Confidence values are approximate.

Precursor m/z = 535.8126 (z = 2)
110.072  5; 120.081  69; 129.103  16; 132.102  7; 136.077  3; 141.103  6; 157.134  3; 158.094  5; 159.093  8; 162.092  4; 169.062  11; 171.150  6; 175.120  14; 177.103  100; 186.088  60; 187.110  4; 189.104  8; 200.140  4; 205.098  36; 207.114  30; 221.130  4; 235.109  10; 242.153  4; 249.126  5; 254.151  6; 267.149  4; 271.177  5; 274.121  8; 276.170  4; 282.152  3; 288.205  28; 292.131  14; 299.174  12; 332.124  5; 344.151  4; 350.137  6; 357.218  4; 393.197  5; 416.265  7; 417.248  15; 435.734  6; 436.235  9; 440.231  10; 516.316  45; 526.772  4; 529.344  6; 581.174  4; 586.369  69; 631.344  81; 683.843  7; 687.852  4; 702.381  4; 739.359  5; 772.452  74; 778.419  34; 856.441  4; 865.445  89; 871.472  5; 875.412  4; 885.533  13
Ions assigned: [(132.102, "y1 +L"), (416.265, "y3 +RQ"), (529.344, "y4 +L"), (586.369, "y5 +G"), (772.452, "y6 +W"), (885.533, "y7 +I"), (186.088, "b2 +AN"), (299.174, "b3 +I"), (242.153, "y2-H2O"), (169.062, "b2-NH3"), (158.094, "a2"), (271.177, "a3"), (159.093, "imm. W")]
Interpretation: ANIWGLRQL
Match probability: 0.98
Modifications: none | Share of listed intensity explained: 27% | Backbone bonds with an ion: 6 of 8 | Protein: Probable 6-oxopurine nucleoside phosphorylase (SAMN02745219_01221, A0A1M6EJX7) | Residues: 66-74 | Neutral mass: 1069.611 Da

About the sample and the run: The sample was taken from Desulfofundulus sp. TPOSR. Experimental condition: strain: TPOSR (DSM 110707); genome: GCF_011393055.1; material: cells; treatment: methanol (20 mM) as electron donor; time: mid-exponential phase. Protease used: trypsin. Acquired on Orbitrap Exploris 480 with HCD.